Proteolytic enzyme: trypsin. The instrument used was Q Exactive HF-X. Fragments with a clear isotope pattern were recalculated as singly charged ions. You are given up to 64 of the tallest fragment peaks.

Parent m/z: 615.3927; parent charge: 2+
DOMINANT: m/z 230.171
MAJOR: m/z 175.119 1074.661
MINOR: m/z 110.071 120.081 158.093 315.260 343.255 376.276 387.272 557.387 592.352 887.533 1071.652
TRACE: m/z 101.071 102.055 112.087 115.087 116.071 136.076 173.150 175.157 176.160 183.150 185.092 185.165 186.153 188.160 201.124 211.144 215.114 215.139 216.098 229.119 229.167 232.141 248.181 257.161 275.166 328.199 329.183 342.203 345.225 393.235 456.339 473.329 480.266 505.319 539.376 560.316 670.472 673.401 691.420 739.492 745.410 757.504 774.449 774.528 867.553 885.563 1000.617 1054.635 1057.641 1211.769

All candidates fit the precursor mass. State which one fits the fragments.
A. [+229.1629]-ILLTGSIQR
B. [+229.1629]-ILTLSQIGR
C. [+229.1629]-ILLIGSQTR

The peptide is [+229.1629]-ILTLSQIGR (B). A count of matched b and y ions gives 7 for A, 13 for B and 5 for C.

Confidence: very strong, 99%
Interpreted peaks: 175.119 -> y1 +R | 232.141 -> y2 +G | 345.225 -> y3 +I | 560.316 -> y5 +SQ | 673.401 -> y6 +L | 774.449 -> y7 +T | 887.533 -> y8 +L | 343.255 -> b1 +[+229.1629]-I | 456.339 -> b2 +L | 557.387 -> b3 +T | 670.472 -> b4 +L | 757.504 -> b5 +S | 885.563 -> b6 +Q | 158.093 -> y1-NH3 | 215.114 -> y2-NH3 | 328.199 -> y3-NH3 | 539.376 -> b3-H2O | 739.492 -> b5-H2O | 867.553 -> b6-H2O | 315.260 -> a1 | 329.183 -> internal-LSQ | 101.071 -> imm Q | 112.087 -> imm R-NH3 | 230.171 -> cleaved tag